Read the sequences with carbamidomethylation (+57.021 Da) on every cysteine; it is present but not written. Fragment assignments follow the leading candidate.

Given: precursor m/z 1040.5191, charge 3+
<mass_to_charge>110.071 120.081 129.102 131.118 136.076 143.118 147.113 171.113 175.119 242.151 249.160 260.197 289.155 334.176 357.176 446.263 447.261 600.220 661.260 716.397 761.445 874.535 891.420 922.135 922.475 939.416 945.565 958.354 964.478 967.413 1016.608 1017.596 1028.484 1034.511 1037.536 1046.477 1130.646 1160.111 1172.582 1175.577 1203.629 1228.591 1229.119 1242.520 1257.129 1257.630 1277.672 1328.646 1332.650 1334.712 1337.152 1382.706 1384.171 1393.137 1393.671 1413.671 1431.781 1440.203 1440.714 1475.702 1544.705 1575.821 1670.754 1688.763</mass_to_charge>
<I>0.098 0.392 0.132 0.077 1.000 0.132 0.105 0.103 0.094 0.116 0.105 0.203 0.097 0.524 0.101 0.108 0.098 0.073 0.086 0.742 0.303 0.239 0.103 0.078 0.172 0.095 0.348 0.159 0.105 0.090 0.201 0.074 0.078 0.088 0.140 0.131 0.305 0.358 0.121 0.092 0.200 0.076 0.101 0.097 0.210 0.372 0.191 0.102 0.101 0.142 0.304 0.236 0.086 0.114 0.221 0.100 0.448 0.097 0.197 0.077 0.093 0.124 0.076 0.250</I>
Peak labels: 147.113 -> y1 +K; 260.197 -> y2 +L; 446.263 -> y4 +AD; 761.445 -> y7 +TTI; 874.535 -> y8 +L; 945.565 -> y9 +A; 1016.608 -> y10 +A; 1130.646 -> y11 +N; 1431.781 -> y14 +PGF; 716.397 -> y14^2; 1575.821 -> y16 +GS; 1037.536 -> y22^2; 1257.129 -> y27^2; 1337.152 -> y28^2 +C; 1393.671 -> y29^2 +L; 171.113 -> b2 +GL; 334.176 -> b3 +Y; 447.261 -> b4 +L; 1046.477 -> b10; 1413.671 -> b15; 1544.705 -> b16 +M; 1688.763 -> b18 +GS; 129.102 -> y1-H2O; 1670.754 -> b18-H2O; 1328.646 -> b28-H2O^2; 143.118 -> a2; 1034.511 -> precursor-H2O^3; 110.071 -> immonium H; 120.081 -> immonium F; 136.076 -> immonium Y; 1257.630 -> y27^2 M+1
Match: GLYLCGSGTHPGGGVMGSPGFNAALTTIADLK
Reliability: 99%
Lower-ranked matches: n/a
Molecular formula: C136H215N37O43S2; Precursor mass error: +4.4 ppm; Share of listed intensity explained: 66%; Bond coverage: 16 of 31; Protein: Pyridine nucleotide-disulfide oxidoreductase domain-containing protein 2 (pyroxd2, A0A8D2ZN77); Residues: 543-574; Taxon: Scophthalmus maximus; Order not shown by the fragments: G1-L2, G6-H10, P11-V15, G17-S18, P19-F21, T26-I28, A29-D30

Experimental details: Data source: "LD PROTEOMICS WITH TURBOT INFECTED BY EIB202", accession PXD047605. Biological source: Scophthalmus maximus. Recorded for this sample: material: liver lipid droplets; time: 48 hours post-injection; treatment: PBS injection (control). The digest was prepared with trypsin. MS/MS on Q Exactive HF, fragmentation by HCD.